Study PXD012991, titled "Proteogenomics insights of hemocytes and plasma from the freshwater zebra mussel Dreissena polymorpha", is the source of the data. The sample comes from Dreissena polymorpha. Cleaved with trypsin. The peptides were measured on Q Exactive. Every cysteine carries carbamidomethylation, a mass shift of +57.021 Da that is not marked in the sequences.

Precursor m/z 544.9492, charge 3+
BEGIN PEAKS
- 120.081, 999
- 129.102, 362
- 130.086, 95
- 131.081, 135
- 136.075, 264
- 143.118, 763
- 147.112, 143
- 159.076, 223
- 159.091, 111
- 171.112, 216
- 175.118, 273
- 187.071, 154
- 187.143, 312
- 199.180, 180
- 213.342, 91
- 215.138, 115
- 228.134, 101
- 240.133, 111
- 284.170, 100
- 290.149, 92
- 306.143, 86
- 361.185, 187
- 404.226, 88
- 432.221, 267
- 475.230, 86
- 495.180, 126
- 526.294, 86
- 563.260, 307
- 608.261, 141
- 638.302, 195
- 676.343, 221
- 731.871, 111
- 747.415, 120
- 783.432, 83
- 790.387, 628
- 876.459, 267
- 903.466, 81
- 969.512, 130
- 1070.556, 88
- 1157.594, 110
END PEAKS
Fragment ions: immonium F = 120.081; a2 = 143.118; y1-H2O = 129.102; b2 = 171.112; y1 = 147.112; y7 = 969.512; immonium W = 159.091; y12++ = 731.871; b3-H2O = 240.133; y9 = 1157.594; y2 = 284.170; y1-NH3 = 130.086; y8 = 1070.556; internal SAF = 306.143; y4 = 526.294; y6 = 783.432
First choice: AVSAFSTWEKELHK [0.99]
Formula: C75H113N19O22
Precursor error: -3.0 ppm
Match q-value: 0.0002
Protein match: Transcription elongation regulator 1 (DPMN_168083, A0A9D4F001)
Residues: 592-605
Observed mass: 1631.826 Da
Stretches of unproven order: A1-V2, S3-F5, E9-K10, E11-L12
Probably co-isolated: DAINLMQER/2 at m/z 545.27, with y1 = 175.118; b2 = 187.071; y3 = 432.221; y4 = 563.260; y5 = 676.343; y6 = 790.387; y7 = 903.466